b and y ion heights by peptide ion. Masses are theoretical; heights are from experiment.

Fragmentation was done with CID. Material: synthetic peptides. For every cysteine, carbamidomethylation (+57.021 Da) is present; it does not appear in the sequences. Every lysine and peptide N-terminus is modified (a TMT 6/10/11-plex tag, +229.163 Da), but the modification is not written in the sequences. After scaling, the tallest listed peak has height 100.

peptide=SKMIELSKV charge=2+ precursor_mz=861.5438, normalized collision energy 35
317.202/2 (b1)
459.297/100 (y6++)
459.796/60 (b4++)
475.344/4 (y2)
524.317/2 (b5++)
562.376/8 (y3)
580.859/2 (b6++)
674.460/3 (b2)
675.460/12 (y4)
703.446/8 (y8++)
803.004/51 (b8++)
804.503/13 (y5)
805.501/15 (b3)
917.587/5 (y6)
918.585/9 (b4)
1047.627/18 (b5)
1048.627/11 (y7)
1160.711/7 (b6)
1247.743/5 (b7)
1405.885/2 (y8)

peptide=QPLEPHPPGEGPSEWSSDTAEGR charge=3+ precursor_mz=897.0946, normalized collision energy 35
358.229/10 (b1)
466.264/3 (b6++)
514.790/2 (b7++)
533.268/11 (y5)
568.366/4 (b3)
569.244/1 (y10++)
648.295/1 (y6)
656.348/5 (b10++)
684.859/2 (b11++)
697.408/46 (b4)
735.327/1 (y7)
782.829/1 (y15++)
794.461/3 (b5)
822.359/6 (y8)
831.356/10 (y16++)
841.423/5 (b14++)
879.882/100 (y17++)
931.520/44 (b6)
934.462/2 (b15++)
996.938/40 (y19++)
1008.438/7 (y9)
1079.008/13 (b18++)
1129.532/1 (b19++)
1137.481/2 (y10)
1166.527/14 (y22++)
1229.572/6 (b21++)
1321.566/3 (y12)
1378.587/7 (y13)
1564.651/2 (y15)
1661.704/5 (y16)
1758.757/3 (y17)

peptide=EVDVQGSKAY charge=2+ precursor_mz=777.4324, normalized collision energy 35
359.213/19 (b1)
458.281/10 (b2)
573.308/100 (b3)
610.376/6 (y3)
651.377/41 (b8++)
672.377/33 (b4)
686.895/52 (b9++)
697.408/8 (y4)
754.430/37 (y5)
800.435/24 (b5)
857.457/6 (b6)
882.488/20 (y6)
944.489/5 (b7)
981.557/77 (y7)
1096.584/23 (y8)
1195.652/21 (y9)

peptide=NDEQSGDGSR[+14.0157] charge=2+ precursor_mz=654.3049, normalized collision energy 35
189.135/2 (y1)
333.188/60 (y3)
344.213/4 (b1)
425.188/1 (y8++)
448.215/1 (y4)
459.240/36 (b2)
505.237/4 (y5)
588.283/21 (b3)
592.269/6 (y6)
716.341/10 (b4)
720.327/5 (y7)
803.373/4 (b5)
849.370/28 (y8)
860.395/4 (b6)
964.397/6 (y9)
975.422/100 (b7)
1032.443/5 (b8)
1119.475/8 (b9)